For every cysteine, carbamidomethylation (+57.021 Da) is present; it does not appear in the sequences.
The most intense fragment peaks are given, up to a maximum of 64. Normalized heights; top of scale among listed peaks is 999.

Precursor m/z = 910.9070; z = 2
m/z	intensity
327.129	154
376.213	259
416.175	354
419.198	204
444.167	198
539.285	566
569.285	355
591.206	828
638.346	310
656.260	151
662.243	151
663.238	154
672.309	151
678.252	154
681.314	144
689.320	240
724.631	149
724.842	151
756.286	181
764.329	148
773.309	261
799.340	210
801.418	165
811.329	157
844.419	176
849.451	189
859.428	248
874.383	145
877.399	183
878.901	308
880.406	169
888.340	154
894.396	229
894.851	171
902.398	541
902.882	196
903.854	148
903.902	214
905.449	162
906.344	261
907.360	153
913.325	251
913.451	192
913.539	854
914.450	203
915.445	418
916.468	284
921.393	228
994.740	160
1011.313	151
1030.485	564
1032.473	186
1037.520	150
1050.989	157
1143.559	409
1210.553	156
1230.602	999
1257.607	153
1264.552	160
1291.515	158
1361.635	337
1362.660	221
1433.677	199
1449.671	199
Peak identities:
376.213 → y4
539.285 → y5 +Y
638.346 → y6 +V
801.418 → y7 +Y
915.445 → y9 +GG
1030.485 → y10 +D
1143.559 → y11 +L
1230.602 → y12 +S
689.320 → y13(2+) +M(+15.99)
724.842 → y14(2+) +A
444.167 → b5
591.206 → b6 +M(+15.99)
678.252 → b7 +S
906.344 → b9 +LD
773.309 → b8-18
888.340 → b9-18
416.175 → a5
878.901 → precursor-64(2+)
902.398 → precursor-17(2+)
419.198 → internal AM(+15.99)SL
Ranking: {"GEADAM(+15.99)SLDGGYVYTAGK": "99%"}
Modified residues: oxidation on M6 | Calculated mass: 1819.7934 Da | Error: +3.3 ppm | Matched intensity: 45% | Bonds covered: 10 of 17 | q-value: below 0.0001 | Organism: Homo sapiens

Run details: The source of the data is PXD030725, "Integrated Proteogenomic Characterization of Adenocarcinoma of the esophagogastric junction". Sample: Homo sapiens. Sample details: material: esophagogastric junction tissue. Proteins were subjected to digestion with trypsin. Measured on autoflex.